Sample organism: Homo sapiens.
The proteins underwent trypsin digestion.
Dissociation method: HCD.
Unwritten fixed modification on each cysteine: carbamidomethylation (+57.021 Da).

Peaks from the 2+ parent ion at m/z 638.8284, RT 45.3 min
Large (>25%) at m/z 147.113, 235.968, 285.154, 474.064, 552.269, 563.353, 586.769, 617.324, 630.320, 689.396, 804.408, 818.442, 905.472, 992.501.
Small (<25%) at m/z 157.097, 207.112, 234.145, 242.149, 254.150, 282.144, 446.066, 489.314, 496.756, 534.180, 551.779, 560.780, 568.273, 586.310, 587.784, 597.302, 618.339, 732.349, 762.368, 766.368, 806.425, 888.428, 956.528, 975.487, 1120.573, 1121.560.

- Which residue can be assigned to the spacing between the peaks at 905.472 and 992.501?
  Delta = 87.029; match: serine (S) (residue mass 87.032).

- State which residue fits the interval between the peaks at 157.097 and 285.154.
  The two peaks differ by 128.057; this matches glutamine (Q), residue mass 128.059.

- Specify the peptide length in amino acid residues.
  Length: 11 residues.

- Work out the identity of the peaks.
  y(1) at 147.113, y(2) at 234.145, y(4) at 489.314, y(6) at 689.396, y(7) at 818.442, y(8) at 905.472, y(9) at 992.501, y(9)++ at 496.756, y(10) at 1120.573, y(10)++ at 560.780, b(1) at 157.097, b(2) at 285.154, y(9)-NH3 at 975.487, y(10)-H2O++ at 551.779, y(10)-NH3++ at 552.269, precursor-NH3++ at 630.320

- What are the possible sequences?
  (carb)-LQSSEAEVRSK [high]